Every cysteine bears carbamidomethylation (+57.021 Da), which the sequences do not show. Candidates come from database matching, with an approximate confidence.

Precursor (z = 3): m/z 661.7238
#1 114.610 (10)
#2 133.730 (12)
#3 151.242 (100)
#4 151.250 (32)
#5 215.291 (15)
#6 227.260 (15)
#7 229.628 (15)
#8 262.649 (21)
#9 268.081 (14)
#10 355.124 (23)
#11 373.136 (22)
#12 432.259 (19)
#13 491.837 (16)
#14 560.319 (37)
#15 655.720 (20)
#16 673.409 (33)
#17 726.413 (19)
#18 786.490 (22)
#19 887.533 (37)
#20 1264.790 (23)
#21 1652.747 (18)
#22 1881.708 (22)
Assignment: ENEIIKQKLTLLQVASR - probable, 90%
Elemental formula: C87H155N25O27; From protein: Chromosome-associated kinesin KIF4A (KIF4A, O95239)
Ions assigned: 355.12 b3-H2O | 373.14 b3 | 432.26 y4 | 560.32 y5 | 655.72 precursor-H2O³⁺ | 673.41 y6 | 786.49 y7 | 887.53 y8

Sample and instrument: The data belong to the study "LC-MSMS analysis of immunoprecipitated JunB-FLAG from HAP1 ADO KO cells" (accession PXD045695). The material is from Homo sapiens. Conditions of this sample: strain: HAP1; material: cells; genotype: ADO knockout, transfected with JUNB-FLAG plasmid; health: chronic myelogenous leukemia derived cell line; treatment: non-targeting control siRNA; dose: 25 nM siRNA; medium: IMDM; extract: JUNB-FLAG immunoprecipitation (Flag-Trap), Arg-C digest. Instrument: Orbitrap Eclipse (fragmentation by HCD).